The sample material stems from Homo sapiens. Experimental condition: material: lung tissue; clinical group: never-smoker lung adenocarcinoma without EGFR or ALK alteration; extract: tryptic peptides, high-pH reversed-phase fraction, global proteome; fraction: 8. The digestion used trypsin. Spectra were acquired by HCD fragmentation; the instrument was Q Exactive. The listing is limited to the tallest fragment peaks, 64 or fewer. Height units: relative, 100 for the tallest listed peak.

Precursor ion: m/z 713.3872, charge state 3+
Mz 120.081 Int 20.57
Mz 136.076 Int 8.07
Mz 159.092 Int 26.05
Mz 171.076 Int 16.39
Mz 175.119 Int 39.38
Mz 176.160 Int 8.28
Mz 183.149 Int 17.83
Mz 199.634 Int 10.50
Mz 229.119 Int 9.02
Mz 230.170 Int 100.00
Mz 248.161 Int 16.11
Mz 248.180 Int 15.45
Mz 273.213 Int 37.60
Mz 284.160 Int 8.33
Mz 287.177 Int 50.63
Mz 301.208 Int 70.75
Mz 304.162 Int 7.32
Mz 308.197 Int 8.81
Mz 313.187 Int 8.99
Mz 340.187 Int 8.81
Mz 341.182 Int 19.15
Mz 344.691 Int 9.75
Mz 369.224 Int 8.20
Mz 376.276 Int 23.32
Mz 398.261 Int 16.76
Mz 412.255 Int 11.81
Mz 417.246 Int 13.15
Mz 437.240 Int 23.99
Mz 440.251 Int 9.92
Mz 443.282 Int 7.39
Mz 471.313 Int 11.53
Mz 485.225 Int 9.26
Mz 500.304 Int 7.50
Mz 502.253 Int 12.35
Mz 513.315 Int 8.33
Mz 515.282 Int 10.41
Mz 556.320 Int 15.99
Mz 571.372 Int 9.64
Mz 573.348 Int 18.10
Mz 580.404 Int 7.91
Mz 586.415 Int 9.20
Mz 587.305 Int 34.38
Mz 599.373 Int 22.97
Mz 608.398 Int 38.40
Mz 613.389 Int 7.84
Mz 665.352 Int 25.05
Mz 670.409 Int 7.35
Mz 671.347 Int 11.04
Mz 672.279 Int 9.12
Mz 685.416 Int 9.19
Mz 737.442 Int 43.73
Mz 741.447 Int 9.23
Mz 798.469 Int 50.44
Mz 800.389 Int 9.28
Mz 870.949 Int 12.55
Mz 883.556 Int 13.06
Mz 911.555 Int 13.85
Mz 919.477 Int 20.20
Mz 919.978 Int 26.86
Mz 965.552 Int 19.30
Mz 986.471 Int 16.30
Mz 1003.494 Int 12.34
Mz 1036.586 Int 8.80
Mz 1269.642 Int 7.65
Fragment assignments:
175.119,y1
304.162,y2
573.348,y4
287.177,y4^2+
344.691,y5^2+
1003.494,y7
502.253,y7^2+
587.305,y9^2+
870.949,y14^2+
919.477,y15^2+
301.208,b1
398.261,b2
608.398,b4
737.442,b5
965.552,b7
1036.586,b8
556.320,y4-NH3
671.347,y5-NH3
800.389,y6-NH3
986.471,y7-NH3
273.213,a1
580.404,a4
229.119,int(LD)
308.197,int(PPI)
340.187,int(PIE)
437.240,int(PPIE)
665.352,int(PPIELD)
159.092,Imm-W
230.170,tag ion
919.978,y15^2+ iso1
Suggested sequence: [TMT6plex]-APPIELDAVWEDIRER (confident)
Modified residues: a TMT 6/10/11-plex tag on the N-terminus; Precursor mass error: +1.3 ppm; Share of listed intensity explained: 63%; Backbone bonds with an ion: 11 of 15; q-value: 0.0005; Protein: Pre-mRNA-processing factor 40 homolog A (PRPF40A, O75400); Protein's organism: Homo sapiens; Order taken from the database: P3-I4, L6-D7, W10-E11, I13-R14